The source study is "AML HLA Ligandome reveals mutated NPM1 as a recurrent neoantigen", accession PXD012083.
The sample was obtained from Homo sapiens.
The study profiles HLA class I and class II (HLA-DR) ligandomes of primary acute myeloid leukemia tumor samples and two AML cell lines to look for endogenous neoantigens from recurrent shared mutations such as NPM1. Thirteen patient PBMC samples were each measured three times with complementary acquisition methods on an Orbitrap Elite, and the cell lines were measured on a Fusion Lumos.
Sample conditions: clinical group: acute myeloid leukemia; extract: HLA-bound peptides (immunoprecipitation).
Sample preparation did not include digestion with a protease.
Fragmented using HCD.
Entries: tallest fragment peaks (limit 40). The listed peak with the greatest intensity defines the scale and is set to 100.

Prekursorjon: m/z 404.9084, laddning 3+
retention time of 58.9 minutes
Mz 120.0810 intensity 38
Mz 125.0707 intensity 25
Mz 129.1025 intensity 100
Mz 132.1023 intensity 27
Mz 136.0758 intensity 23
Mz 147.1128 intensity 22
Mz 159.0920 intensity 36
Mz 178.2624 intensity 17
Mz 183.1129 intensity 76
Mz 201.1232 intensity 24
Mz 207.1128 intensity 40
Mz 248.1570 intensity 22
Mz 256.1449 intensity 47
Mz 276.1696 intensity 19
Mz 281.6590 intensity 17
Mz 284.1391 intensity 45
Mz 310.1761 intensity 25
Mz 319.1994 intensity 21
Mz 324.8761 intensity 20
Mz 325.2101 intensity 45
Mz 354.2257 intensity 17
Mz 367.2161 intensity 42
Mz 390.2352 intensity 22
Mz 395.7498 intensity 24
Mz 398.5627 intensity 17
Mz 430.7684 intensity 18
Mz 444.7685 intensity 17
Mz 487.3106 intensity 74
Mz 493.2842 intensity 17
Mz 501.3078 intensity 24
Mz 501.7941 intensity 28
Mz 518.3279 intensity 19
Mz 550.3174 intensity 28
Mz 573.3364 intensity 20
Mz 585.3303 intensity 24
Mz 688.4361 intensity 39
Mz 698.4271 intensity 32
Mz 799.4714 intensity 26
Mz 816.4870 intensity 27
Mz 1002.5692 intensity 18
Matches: {"LPWQGLKAATK": "99%"}
Elemental formula: C57H93N15O14 | Monoisotopic mass: 1211.7026 Da | Intensity explained: 40% | Bonds covered: 9 of 10 | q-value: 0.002 | Residues whose order the peaks leave open: G5-L6
Marked peaks:
Mz 120.0810 intensity 38 label unknown
Mz 125.0707 intensity 25 label unknown
Mz 129.1025 intensity 100 label y1-18
Mz 132.1023 intensity 27 label unknown
Mz 136.0758 intensity 23 label unknown
Mz 147.1128 intensity 22 label y1
Mz 159.0920 intensity 36 label immonium W
Mz 178.2624 intensity 17 label unknown
Mz 183.1129 intensity 76 label unknown
Mz 201.1232 intensity 24 label unknown
Mz 207.1128 intensity 40 label unknown
Mz 248.1570 intensity 22 label y2
Mz 256.1449 intensity 47 label unknown
Mz 276.1696 intensity 19 label unknown
Mz 281.6590 intensity 17 label unknown
Mz 284.1391 intensity 45 label unknown
Mz 310.1761 intensity 25 label unknown
Mz 319.1994 intensity 21 label y3
Mz 324.8761 intensity 20 label unknown
Mz 325.2101 intensity 45 label unknown
Mz 354.2257 intensity 17 label unknown
Mz 367.2161 intensity 42 label y10(3+)
Mz 390.2352 intensity 22 label y4
Mz 395.7498 intensity 24 label unknown
Mz 398.5627 intensity 17 label unknown
Mz 430.7684 intensity 18 label unknown
Mz 444.7685 intensity 17 label unknown
Mz 487.3106 intensity 74 label unknown
Mz 493.2842 intensity 17 label y9-17(2+)
Mz 501.3078 intensity 24 label y5-17
Mz 501.7941 intensity 28 label y9(2+)
Mz 518.3279 intensity 19 label y5
Mz 550.3174 intensity 28 label y10(2+)
Mz 573.3364 intensity 20 label unknown
Mz 585.3303 intensity 24 label unknown
Mz 688.4361 intensity 39 label y7
Mz 698.4271 intensity 32 label unknown
Mz 799.4714 intensity 26 label y8-17
Mz 816.4870 intensity 27 label y8
Mz 1002.5692 intensity 18 label y9